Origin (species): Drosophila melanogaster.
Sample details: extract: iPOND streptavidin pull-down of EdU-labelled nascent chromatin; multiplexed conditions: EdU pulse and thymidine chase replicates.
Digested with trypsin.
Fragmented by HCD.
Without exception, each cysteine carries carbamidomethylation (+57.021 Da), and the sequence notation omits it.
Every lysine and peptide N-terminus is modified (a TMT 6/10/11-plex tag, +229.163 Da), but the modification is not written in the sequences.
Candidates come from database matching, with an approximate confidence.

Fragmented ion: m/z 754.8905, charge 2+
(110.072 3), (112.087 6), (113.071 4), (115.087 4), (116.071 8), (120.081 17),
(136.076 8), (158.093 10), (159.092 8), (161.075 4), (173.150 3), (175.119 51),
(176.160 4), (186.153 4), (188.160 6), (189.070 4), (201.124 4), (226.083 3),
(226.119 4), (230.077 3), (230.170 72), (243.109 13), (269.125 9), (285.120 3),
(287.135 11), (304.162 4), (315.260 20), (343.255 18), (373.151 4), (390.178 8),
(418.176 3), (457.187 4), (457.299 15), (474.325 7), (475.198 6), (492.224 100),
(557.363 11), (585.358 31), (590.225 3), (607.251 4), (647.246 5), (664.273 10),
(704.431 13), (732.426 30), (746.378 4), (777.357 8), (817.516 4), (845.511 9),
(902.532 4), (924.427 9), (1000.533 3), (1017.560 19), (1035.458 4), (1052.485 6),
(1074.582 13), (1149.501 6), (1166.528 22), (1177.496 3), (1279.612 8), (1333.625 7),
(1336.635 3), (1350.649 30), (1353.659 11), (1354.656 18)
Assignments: 175.119 = y1; 304.162 = y2; 492.224 = y4; 607.251 = y5; 664.273 = y6; 777.357 = y7; 924.427 = y8; 1052.485 = y9; 1166.528 = y10; 343.255 = b1; 457.299 = b2; 585.358 = b3; 732.426 = b4; 845.511 = b5; 902.532 = b6; 1017.560 = b7; 1074.582 = b8; 158.093 = y1-NH3; 287.135 = y2-NH3; 418.176 = y3-NH3; 475.198 = y4-NH3; 590.225 = y5-NH3; 647.246 = y6-NH3; 1035.458 = y9-NH3; 1149.501 = y10-NH3; 1000.533 = b7-NH3; 315.260 = a1; 557.363 = a3; 704.431 = a4; 817.516 = a5; 746.378 = precursor-NH3(2+); 161.075 = GM-CO internal; 189.070 = GM internal; 230.077 = GDG internal; 243.109 = NQ internal; 390.178 = NQF internal; 112.087 = R-NH3 immonium; 120.081 = F immonium; 230.170 = intact tag
Sequences that fit:
1. INQFIGDGMER (confidence 0.99)
Mods: only the fixed ones | Formula: C62[13C]4H106N17[15N]O20S | Calculated mass: 1507.7656 Da | Explained intensity: 77% | Backbone bonds with an ion: 10 of 10 | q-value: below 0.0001